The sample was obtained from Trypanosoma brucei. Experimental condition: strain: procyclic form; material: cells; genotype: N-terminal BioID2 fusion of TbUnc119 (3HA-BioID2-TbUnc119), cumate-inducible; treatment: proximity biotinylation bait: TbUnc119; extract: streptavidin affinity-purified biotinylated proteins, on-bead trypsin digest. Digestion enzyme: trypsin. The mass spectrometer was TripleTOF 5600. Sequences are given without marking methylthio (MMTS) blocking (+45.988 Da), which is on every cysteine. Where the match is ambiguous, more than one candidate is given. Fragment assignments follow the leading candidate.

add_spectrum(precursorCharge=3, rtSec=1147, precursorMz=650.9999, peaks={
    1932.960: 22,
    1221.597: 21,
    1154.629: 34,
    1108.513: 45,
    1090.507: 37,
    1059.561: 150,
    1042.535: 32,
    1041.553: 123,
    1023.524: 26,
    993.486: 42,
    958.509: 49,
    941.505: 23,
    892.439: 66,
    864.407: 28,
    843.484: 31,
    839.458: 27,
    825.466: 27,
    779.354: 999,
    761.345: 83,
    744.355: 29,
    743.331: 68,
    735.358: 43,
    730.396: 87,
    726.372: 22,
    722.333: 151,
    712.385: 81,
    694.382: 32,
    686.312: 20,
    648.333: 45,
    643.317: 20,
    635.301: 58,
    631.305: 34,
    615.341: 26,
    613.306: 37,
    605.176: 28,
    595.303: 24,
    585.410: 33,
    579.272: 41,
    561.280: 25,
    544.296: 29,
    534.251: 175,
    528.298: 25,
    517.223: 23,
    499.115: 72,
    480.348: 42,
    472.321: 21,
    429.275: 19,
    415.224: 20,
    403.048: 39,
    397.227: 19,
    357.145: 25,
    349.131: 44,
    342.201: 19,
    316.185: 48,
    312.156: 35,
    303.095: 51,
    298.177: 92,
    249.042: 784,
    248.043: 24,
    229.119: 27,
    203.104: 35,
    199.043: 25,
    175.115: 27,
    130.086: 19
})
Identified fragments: 534.251 = y4+; 635.301 = y5+ +T; 722.333 = y6+ +S; 779.354 = y7+ +G; 892.439 = y8+ +I; 993.486 = y9+ +T; 1108.513 = y10+ +D; 1221.597 = y11+ +L; 203.104 = b2+ +TT; 316.185 = b3+ +I; 429.275 = b4+ +L; 544.296 = b5+ +D; 730.396 = b7+ +SV; 843.484 = b8+ +L; 958.509 = b9+ +D; 1059.561 = b10+ +T; 517.223 = y4-NH3+; 761.345 = y7-H2O+; 1090.507 = y10-H2O+; 298.177 = b3-H2O+; 712.385 = b7-H2O+; 825.466 = b8-H2O+; 1041.553 = b10-H2O+; 1154.629 = b11-H2O+; 229.119 = int(LD); 342.201 = int(ILD)
Interpretation: TTILDSVLDTIGSTPCIR [very strong, 99%]
Modified residues: only the fixed ones
Intensity explained: 57%
Source protein: Cystathionine beta-synthase, putative (Tb11.02.5400, Q384R5)
Location: 6-23
Organism: Trypanosoma brucei
Measured neutral mass: 1949.978 Da
Residues whose order the peaks leave open: S6-V7, P15-R18